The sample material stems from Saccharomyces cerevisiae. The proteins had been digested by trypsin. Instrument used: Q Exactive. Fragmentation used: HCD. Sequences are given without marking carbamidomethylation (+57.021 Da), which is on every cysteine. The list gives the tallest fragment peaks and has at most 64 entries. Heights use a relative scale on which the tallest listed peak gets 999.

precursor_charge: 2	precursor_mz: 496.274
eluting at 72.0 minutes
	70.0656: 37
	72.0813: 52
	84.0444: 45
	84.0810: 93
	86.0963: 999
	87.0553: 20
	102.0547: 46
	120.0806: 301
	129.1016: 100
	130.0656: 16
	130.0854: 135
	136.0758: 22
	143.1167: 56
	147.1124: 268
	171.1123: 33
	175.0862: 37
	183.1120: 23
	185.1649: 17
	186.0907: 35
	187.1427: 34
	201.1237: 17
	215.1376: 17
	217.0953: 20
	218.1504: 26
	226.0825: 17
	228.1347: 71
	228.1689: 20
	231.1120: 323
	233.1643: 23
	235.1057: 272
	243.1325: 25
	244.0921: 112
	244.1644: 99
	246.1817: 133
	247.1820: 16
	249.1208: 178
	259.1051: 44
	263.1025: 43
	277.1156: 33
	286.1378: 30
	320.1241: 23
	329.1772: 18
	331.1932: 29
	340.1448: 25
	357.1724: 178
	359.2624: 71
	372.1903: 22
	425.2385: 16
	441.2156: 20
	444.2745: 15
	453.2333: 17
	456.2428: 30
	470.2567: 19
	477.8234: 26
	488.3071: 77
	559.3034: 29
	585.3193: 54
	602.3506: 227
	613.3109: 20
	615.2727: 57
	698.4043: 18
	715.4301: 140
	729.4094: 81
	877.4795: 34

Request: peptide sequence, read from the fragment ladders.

The neutral mass calculated from the precursor m/z 496.274 and charge 2+ is 990.533 Da.

From a start of water plus a proton (19.018), the y ions read from the C-terminal end:
y1 147.1124: +128.0946 = K
y2 246.1817: +99.0693 = V
y3 359.2624: +113.0807 = L/I
y4 488.3071: +129.0447 = E
y5 602.3506: +114.0435 = N
y6 715.4301: +113.0795 = L/I
What remains between the final y ion and the whole peptide (MH+)? 276.11 = possibly E + F

Combined: [276.11]LNELVK. These steps give only the mass of each gap. L = Leu or Ile.

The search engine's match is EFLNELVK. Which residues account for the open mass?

276.11 = EF (calculated 276.111)
Total: 990.539 Da calculated, 990.533 Da from the precursor.

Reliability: very high
Fragment assignments: 147.1124 y1, 246.1817 y2, 359.2624 y3, 488.3071 y4, 602.3506 y5, 715.4301 y6, 277.1156 b2, 129.1016 y1-H2O, 130.0854 y1-NH3, 228.1689 y2-H2O, 585.3193 y5-NH3, 698.4043 y6-NH3, 259.1051 b2-H2O, 372.1903 b3-H2O, 615.2727 b5-H2O, 102.0547 a1, 249.1208 a2, 215.1376 int EL-CO, 226.0825 int NE-H2O, 228.1347 int LN, 243.1325 int EL, 244.0921 int NE, 456.2428 int NELV, 470.2567 int LNEL, 72.0813 immonium V, 84.0444 immonium E-H2O, 84.0810 immonium K-NH3, 86.0963 immonium L/I, 87.0553 immonium N, 120.0806 immonium F